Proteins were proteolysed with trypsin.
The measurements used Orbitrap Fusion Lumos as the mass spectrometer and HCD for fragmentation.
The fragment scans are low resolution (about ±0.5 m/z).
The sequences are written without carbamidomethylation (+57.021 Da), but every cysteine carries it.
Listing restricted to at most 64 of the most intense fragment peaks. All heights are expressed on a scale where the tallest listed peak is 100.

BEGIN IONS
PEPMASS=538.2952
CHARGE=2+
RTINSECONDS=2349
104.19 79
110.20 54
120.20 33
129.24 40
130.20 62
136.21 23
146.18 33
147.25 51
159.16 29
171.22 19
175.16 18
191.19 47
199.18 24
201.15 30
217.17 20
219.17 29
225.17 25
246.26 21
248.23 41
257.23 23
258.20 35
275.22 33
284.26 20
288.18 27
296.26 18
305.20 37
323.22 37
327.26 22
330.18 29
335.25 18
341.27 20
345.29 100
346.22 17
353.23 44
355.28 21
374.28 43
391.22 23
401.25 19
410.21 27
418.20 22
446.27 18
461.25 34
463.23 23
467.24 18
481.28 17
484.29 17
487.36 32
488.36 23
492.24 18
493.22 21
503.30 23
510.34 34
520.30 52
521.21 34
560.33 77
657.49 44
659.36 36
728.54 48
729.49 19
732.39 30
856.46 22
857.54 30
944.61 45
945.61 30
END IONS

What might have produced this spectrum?
MSEAGLLVQK
Est. probability: 0.99

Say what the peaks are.
147.25 y1, 275.22 y2, 374.28 y3, 487.36 y4, 657.49 y6, 728.54 y7, 857.54 y8, 944.61 y9, 219.17 b2, 257.23 y2-H2O, 201.15 b2-H2O, 330.18 b3-H2O, 401.25 b4-H2O, 191.19 a2, 391.22 a4, 729.49 y7 iso1, 945.61 y9 iso1

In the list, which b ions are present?
b2.

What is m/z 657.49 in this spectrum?
m/z 657.49 is assigned as y6, that is, the last 6 residues (GLLVQK), charge 1+.

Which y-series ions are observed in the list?
y1, y2, y3, y4, y6, y7, y8 and y9.